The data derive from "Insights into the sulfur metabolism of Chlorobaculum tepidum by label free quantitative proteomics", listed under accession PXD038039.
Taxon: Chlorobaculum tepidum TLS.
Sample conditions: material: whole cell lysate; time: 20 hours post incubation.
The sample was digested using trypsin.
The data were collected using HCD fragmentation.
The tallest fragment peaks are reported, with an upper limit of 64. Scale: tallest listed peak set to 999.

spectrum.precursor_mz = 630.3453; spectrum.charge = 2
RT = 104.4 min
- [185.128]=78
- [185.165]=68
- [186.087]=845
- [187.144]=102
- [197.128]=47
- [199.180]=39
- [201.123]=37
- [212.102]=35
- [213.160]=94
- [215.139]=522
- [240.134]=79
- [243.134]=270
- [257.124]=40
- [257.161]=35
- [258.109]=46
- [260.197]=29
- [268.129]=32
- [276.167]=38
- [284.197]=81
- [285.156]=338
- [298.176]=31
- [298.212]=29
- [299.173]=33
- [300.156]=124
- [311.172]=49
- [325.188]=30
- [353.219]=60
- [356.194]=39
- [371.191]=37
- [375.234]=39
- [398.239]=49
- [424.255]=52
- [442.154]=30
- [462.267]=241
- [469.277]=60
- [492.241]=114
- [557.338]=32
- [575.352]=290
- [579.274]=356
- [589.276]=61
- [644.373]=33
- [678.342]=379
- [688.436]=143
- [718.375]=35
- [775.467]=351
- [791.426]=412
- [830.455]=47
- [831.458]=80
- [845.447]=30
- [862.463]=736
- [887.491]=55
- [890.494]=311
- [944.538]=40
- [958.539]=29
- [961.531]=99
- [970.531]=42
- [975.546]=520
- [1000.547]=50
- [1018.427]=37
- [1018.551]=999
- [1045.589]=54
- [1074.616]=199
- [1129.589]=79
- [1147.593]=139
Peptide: GQVLALVSSTER
Match probability: 90%
Mods: none | Calculated mass: 1258.6881 Da | Share of listed intensity explained: 47% | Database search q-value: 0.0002 | Observed mass: 1258.676 Da | Residues the ladder does not order: G1-Q2, S9-R12
Interpreted peaks: internal LA (185.128), internal VL-CO (185.165), b2 (186.087), internal VL (213.160), a3 (257.161), b3-NH3 (268.129), internal VLA (284.197), b3 (285.156), internal LAL (298.212), b4 (398.239), b5 (469.277), y4 (492.241), y5 (579.274), y6 (678.342), y7 (791.426), y8 (862.463), y9 (975.546), y10 (1074.616)